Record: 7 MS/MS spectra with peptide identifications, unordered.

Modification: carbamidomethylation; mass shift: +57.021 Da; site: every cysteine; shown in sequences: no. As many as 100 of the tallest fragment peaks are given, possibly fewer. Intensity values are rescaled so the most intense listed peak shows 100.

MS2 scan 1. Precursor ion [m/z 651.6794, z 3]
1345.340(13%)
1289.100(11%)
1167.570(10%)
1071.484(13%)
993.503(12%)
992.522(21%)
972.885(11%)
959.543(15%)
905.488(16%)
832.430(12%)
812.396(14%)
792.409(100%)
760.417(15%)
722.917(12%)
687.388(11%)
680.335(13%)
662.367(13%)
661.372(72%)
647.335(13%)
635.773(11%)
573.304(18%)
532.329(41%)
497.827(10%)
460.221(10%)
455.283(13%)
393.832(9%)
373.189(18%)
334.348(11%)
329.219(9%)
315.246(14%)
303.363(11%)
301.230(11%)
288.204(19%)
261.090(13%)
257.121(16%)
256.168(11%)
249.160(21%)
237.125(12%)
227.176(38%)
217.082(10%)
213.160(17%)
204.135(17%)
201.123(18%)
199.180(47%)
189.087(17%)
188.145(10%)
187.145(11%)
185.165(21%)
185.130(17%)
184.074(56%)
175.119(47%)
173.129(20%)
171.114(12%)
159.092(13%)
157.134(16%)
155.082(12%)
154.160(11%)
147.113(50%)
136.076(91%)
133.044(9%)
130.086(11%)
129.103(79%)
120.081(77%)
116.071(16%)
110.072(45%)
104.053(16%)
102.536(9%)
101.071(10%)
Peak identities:
mz,ion
792.409,y6+
120.081,imm(F)
661.372,y5+
175.119,y1+
532.329,y4+
992.522,y8+
288.204,y2+
373.189,internal PFGA
573.304,b6+
905.488,y7+
104.053,imm(M)
460.221,b5+
Suggested sequence: SPFGAITSSLSLMEMLIR (near certain)
Chemical formula: C86H145N21O26S2 | Calculated monoisotopic mass: 1952.0111 Da | Error: +2.7 ppm | Intensity explained: 30% | Order not fixed by the main ion series: S1-A5, T7-L10, M15-L16

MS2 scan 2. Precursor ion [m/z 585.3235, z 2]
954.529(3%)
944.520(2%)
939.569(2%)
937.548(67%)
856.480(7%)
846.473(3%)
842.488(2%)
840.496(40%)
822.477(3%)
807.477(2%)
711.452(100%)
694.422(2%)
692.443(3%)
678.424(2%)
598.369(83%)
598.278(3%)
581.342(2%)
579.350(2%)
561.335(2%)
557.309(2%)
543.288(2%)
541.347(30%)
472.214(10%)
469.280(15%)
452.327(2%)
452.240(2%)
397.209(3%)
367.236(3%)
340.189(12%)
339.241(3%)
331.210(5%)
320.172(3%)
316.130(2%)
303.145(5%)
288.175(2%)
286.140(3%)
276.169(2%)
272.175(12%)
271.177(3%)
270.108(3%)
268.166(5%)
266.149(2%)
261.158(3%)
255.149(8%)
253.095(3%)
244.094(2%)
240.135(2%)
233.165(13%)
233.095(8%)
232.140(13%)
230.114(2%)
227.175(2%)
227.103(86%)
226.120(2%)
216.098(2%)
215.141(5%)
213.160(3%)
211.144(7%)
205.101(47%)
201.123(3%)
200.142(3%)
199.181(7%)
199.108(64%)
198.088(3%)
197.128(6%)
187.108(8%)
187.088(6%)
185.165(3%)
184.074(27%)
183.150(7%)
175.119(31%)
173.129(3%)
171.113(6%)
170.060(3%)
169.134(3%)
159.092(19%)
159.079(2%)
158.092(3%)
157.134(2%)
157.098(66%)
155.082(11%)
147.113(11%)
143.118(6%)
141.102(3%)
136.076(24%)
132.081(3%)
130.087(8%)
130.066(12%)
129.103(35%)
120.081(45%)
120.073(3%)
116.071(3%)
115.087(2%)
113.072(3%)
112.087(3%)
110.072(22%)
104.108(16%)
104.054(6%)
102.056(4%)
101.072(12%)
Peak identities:
mz,ion
711.452,y7+
598.369,y6+
937.548,y9+
205.101,a2+
840.496,y8+
175.119,y1+
541.347,y5+
469.280,y9++
232.140,y2+
340.189,internal PEL
233.095,b2+
104.054,imm(M)
268.166,internal LGP
331.210,y3+
102.056,imm(E)
822.477,y8-H2O+
158.092,y1-NH3+
397.209,internal PELG
271.177,y5++
367.236,internal GPLV
112.087,imm(R-NH3)
694.422,y7-NH3+
581.342,y6-NH3+
Suggested sequence: TMPELGPLVGR (near certain)
Chemical formula: C51H88N14O15S | Calculated monoisotopic mass: 1168.6274 Da | Error: +4.3 ppm | Intensity explained: 41% | Order not fixed by the main ion series: T1-M2, P7-L8

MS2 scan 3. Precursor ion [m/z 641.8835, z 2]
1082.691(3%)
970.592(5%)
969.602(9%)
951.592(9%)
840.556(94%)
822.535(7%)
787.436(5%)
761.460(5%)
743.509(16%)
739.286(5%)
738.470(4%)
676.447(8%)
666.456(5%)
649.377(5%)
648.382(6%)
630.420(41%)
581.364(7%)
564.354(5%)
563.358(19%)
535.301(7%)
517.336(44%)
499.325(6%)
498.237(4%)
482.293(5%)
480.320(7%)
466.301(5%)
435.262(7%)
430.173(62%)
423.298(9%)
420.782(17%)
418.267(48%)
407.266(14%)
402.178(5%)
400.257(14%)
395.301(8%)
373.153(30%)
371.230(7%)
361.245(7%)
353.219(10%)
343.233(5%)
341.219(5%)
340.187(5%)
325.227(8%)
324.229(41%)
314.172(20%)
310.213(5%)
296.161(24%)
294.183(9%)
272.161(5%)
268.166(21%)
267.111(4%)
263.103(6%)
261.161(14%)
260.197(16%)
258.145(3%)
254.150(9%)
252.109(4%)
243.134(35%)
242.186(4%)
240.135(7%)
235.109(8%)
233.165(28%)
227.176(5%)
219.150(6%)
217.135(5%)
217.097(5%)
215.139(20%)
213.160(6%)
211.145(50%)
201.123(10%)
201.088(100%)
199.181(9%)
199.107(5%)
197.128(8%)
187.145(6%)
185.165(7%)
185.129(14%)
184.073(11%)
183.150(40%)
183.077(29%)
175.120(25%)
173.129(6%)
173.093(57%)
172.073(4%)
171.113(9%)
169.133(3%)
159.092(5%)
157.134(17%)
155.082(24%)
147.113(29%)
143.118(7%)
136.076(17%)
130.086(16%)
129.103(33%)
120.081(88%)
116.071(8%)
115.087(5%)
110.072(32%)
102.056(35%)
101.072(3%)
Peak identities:
mz,ion
201.088,b2+
840.556,y8+
173.093,a2+
418.267,y4+
517.336,y5+
324.229,internal PLL
630.420,y6+
102.056,a1+
129.103,y1-H2O+
147.113,y1+
183.077,b2-H2O+
296.161,b3-H2O+
314.172,b3+
420.782,y8++
743.509,y7+
130.086,y1-NH3+
260.197,y2+
400.257,y4-H2O+
951.592,y9-H2O+
254.150,internal GTL-H2O
423.298,internal PLLV
969.602,y9+
361.245,y3+
240.135,internal VGT-H2O
581.364,internal PLLVGT
371.230,internal LVGT
480.320,internal PLLVG
499.325,y5-H2O+
272.161,internal GTL
343.233,y3-H2O+
340.187,internal LEP
242.186,y2-H2O+
1082.691,y10+
258.145,internal VGT
Suggested sequence: EALEPLLVGTLK (near certain)
Chemical formula: C59H103N13O18 | Calculated monoisotopic mass: 1281.7544 Da | Error: -1.5 ppm | Intensity explained: 48% | Order not fixed by the main ion series: E1-A2

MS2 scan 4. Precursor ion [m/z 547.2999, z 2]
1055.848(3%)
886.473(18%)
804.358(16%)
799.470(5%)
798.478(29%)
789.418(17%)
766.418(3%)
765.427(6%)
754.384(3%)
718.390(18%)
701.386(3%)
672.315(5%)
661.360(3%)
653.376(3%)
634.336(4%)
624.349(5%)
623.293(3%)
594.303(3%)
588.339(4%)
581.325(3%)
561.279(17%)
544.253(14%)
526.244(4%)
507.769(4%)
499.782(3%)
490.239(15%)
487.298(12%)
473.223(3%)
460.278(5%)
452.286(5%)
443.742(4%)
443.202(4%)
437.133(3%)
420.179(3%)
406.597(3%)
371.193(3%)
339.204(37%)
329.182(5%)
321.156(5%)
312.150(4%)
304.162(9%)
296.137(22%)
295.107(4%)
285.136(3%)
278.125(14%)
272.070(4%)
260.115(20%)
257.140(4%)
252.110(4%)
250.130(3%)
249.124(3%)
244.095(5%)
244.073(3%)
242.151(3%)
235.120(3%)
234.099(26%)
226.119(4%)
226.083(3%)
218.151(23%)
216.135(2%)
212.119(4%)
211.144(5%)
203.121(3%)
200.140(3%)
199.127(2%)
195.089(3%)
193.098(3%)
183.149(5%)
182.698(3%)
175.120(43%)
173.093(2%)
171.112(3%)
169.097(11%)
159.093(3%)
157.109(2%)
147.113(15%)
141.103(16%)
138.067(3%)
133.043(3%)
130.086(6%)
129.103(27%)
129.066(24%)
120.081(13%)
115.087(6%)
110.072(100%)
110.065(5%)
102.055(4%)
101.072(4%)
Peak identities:
mz,ion
110.072,imm(H)
339.204,internal PLQ
798.478,y7+
129.103,y1-H2O+
218.151,y2+
296.137,b3+
147.113,y1+
278.125,b3-H2O+
130.086,y1-NH3+
452.286,internal PLQI
460.278,y4+
329.182,y3-H2O+
588.339,y5+
634.336,b6+
101.072,imm(Q)
102.055,imm(E)
371.193,internal QIE
200.140,y2-H2O+
Suggested sequence: GTHPLQIEAK (very likely)
Chemical formula: C48H80N14O15 | Calculated monoisotopic mass: 1092.5928 Da | Error: -6.9 ppm | Intensity explained: 39% | Order not fixed by the main ion series: G1-H3, P4-L5, I7-E8

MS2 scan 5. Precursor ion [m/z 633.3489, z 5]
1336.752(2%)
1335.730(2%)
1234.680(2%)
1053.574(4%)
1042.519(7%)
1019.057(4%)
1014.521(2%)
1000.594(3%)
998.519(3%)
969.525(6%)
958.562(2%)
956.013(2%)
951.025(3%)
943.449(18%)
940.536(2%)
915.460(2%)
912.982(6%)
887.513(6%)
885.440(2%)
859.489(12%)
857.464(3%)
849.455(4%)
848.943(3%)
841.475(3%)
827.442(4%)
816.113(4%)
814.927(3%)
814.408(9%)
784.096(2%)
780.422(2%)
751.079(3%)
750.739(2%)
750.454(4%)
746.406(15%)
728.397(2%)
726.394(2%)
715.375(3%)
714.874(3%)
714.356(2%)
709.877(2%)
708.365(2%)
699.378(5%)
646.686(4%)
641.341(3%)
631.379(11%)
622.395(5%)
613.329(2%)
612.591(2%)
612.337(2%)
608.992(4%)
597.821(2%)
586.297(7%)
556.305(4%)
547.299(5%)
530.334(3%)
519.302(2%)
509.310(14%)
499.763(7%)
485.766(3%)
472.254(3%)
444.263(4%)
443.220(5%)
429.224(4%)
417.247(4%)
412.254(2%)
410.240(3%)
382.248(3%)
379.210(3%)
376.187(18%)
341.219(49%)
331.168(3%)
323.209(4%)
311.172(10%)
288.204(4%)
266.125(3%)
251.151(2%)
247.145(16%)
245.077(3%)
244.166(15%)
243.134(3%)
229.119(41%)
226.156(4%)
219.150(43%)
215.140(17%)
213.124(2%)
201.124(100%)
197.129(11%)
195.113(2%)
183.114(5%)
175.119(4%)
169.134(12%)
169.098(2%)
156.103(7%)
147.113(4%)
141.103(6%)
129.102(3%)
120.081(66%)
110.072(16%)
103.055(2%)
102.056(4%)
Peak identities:
mz,ion
201.124,a2+
120.081,imm(F)
341.219,y3+
219.150,internal FV-CO
229.119,b2+
376.187,b3+
215.140,internal LT
247.145,internal FV
110.072,imm(H)
244.166,y2+
509.310,y5+
169.134,internal PV-CO
197.129,internal PV
311.172,internal PVN
141.103,internal PA-CO
887.513,y8+
547.299,internal PVNVH
699.378,b6-H2O+
622.395,y6+
750.454,y7+
102.056,imm(E)
816.113,y22+++
323.209,y3-H2O+
444.263,y8++
226.156,y2-H2O+
1019.057,y18++
147.113,y1+
751.079,y20+++ 13C
129.102,y1-H2O+
243.134,internal EL
410.240,internal PVNV
848.943,b15-H2O++
266.125,internal HQ
1000.594,y9+
841.475,y15-NH3++
379.210,internal LHQ
1335.730,y12+
956.013,b17-H2O++
169.098,internal PA
195.113,internal PP
251.151,internal HL
412.254,y4+
750.739,y20+++
Suggested sequence: DIFVELPVNVHNSHLLTSFLHQIPAPPK (near certain)
Chemical formula: C148H228N38O39 | Calculated monoisotopic mass: 3161.7026 Da | Error: +1.7 ppm | Intensity explained: 69% | Order not fixed by the main ion series: D1-I2, V4-L6, P7-V8, N9-V10, H11-L16, T17-F19

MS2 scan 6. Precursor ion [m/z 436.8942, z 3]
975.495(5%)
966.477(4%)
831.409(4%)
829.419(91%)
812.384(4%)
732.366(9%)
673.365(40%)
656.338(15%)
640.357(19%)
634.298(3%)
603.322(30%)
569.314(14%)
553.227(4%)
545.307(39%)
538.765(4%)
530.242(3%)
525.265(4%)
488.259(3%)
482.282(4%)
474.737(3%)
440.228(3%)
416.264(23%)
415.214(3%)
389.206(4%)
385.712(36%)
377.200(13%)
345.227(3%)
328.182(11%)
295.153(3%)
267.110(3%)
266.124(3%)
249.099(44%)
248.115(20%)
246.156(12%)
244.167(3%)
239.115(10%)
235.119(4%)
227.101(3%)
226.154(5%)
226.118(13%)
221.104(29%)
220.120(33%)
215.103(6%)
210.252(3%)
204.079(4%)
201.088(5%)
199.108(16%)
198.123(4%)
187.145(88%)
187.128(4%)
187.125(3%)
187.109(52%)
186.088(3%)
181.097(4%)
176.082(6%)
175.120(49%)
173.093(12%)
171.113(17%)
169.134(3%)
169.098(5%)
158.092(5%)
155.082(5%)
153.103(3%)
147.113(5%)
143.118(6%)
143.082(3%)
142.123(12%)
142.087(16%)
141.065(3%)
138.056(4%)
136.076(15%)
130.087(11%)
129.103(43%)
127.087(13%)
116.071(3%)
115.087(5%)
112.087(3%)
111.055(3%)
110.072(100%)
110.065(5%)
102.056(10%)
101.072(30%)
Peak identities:
mz,ion
110.072,imm(H)
829.419,y7+
187.145,a2+
175.120,y1+
101.072,imm(Q)
603.322,y5+
102.056,imm(E)
732.366,y6+
158.092,y1-NH3+
812.384,y7-NH3+
538.765,y9-H2O++
966.477,y8+
474.737,y8-H2O++
112.087,imm(R-NH3)
415.214,y7++
Suggested sequence: TIQHPESQVNR (very likely)
Chemical formula: C54H89N19O19 | Calculated monoisotopic mass: 1307.6582 Da | Error: +2.0 ppm | Intensity explained: 37% | Order not fixed by the main ion series: T1-Q3, S7-N10

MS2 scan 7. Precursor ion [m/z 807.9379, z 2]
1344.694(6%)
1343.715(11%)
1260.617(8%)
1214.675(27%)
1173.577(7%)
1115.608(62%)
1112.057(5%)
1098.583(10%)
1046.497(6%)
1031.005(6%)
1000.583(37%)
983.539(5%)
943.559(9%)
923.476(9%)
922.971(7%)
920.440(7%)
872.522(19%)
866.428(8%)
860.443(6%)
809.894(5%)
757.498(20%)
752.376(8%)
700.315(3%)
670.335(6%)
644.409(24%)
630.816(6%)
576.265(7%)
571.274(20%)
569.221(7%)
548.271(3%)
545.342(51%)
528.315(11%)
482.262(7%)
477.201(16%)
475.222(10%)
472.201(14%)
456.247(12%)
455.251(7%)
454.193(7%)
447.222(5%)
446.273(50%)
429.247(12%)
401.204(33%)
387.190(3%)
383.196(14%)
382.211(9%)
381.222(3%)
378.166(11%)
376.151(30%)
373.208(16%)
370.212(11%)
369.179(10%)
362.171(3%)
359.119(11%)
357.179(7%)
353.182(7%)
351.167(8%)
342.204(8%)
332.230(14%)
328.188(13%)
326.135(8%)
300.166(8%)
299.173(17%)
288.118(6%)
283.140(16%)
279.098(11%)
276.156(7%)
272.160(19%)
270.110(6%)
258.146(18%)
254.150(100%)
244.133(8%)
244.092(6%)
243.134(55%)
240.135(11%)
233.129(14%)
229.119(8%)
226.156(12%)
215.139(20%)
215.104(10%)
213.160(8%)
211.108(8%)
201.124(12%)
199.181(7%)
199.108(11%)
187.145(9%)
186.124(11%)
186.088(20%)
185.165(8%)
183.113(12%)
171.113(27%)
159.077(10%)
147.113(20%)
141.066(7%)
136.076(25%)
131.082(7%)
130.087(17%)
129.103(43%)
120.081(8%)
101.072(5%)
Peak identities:
mz,ion
254.150,b3-H2O+
1115.608,y11+
243.134,internal IE
545.342,y5+
446.273,y4+
129.103,y1-H2O+
1000.583,y10+
401.204,b4+
1214.675,y12+
644.409,y6+
757.498,y7+
215.139,internal TI
147.113,y1+
872.522,y8+
272.160,b3+
130.087,y1-NH3+
373.208,a4+
383.196,b4-H2O+
332.230,y3+
328.188,internal DLV
429.247,y4-NH3+
201.124,internal EV-CO
528.315,y5-NH3+
186.124,internal GK
359.119,internal DGAD
1343.715,y13+
370.212,internal VVNG
215.104,internal VD
159.077,b2+
1098.583,y11-NH3+
943.559,y9+
187.145,internal TI-CO
229.119,internal EV
300.166,internal NGK
342.204,internal IEV
185.165,internal LV-CO
211.108,internal EV-H2O
213.160,internal LV
131.082,a2+
141.066,b2-H2O+
357.179,internal GADL
482.262,b5-H2O+
244.092,internal DGA
Suggested sequence: GTIEVDGADLVVNGKK (near certain)
Chemical formula: C69H119N19O25 | Calculated monoisotopic mass: 1613.8625 Da | Error: -0.7 ppm | Intensity explained: 61% | Order not fixed by the main ion series: G1-T2, G14-K15

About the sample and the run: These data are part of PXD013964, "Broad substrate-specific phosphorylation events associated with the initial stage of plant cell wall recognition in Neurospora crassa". Organism(s): Neurospora crassa. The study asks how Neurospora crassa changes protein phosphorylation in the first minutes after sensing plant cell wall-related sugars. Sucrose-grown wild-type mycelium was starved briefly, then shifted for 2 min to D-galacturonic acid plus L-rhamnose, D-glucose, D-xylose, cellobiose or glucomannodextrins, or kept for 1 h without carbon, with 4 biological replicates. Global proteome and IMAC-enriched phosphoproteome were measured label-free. Sample details: strain: FGSC 2489; genotype: wild type; medium: Vogel's salts, pre-grown on 2% sucrose; treatment: cellobiose; dose: 0.5%; time: 2 minute. Peptides were generated by digestion with trypsin. Instrument | Q Exactive.